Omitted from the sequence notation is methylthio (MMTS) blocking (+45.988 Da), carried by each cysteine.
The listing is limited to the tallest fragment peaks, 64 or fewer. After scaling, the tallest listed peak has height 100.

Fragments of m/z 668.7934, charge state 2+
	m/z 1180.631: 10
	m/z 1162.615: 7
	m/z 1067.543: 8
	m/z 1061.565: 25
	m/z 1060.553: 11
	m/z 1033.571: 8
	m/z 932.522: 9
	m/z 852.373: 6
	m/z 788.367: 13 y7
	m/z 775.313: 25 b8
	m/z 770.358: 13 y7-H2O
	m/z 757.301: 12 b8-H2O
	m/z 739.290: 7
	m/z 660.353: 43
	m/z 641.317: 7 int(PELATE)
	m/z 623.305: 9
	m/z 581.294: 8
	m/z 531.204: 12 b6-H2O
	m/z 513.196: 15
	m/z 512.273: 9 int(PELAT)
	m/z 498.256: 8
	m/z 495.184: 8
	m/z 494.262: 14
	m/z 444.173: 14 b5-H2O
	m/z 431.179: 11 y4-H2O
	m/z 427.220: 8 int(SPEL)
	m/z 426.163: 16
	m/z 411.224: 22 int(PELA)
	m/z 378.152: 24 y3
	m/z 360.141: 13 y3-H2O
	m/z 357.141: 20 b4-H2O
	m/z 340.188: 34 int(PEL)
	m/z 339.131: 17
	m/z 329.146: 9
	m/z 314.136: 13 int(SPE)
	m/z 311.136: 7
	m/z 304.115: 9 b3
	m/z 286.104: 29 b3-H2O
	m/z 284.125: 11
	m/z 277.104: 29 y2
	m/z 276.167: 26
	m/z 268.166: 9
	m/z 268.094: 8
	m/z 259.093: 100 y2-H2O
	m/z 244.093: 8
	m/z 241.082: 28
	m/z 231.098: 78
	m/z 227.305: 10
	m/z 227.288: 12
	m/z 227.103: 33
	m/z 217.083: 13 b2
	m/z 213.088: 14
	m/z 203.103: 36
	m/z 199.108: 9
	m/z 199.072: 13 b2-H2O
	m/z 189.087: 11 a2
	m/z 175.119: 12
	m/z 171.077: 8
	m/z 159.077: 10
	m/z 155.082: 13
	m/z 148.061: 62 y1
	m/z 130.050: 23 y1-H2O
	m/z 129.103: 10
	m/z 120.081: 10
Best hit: ESSASSPELATEE
Confidence: firm
Other candidates: none
Mods: none | Monoisotopic mass: 1335.5678 Da | Error: +3.3 ppm | Explained intensity: 48% | Observed mass: 1335.572 Da

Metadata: Origin (species): Arabidopsis thaliana. The sample: strain: Col-0; material: seedlings, 7-day-old; extract: streptavidin pull-down of biotinylated proteins, on-bead trypsin digest. Digest: trypsin. Fragment spectra were generated by HCD and measured on Orbitrap Exploris 480.